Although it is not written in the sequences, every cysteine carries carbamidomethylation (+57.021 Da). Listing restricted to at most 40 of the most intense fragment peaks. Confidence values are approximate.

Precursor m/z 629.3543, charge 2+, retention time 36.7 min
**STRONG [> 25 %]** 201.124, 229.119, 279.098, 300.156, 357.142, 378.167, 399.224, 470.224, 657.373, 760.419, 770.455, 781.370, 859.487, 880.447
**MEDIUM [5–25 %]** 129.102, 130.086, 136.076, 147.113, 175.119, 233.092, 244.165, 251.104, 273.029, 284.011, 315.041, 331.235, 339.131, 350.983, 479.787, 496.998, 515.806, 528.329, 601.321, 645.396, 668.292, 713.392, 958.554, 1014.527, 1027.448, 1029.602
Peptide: DLAVVDAKDAIK - near certain, 99%
Mods: none; From protein: Exocyst complex component 1 (EXOC1, Q9NV70); Organism: Homo sapiens; Precursor neutral mass: 1256.694 Da
Interpreted peaks: 129.102: y1-18 | 130.086: y1-17 | 147.113: y1 | 201.124: a2 | 229.119: b2 | 300.156: b3 | 331.235: y3 | 399.224: b4 | 479.787: y9^2+ | 645.396: y6 | 760.419: y7 | 859.487: y8 | 958.554: y9 | 1029.602: y10

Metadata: Material from Homo sapiens was analysed. The proteins underwent trypsin digestion. How were the ions fragmented? By HCD.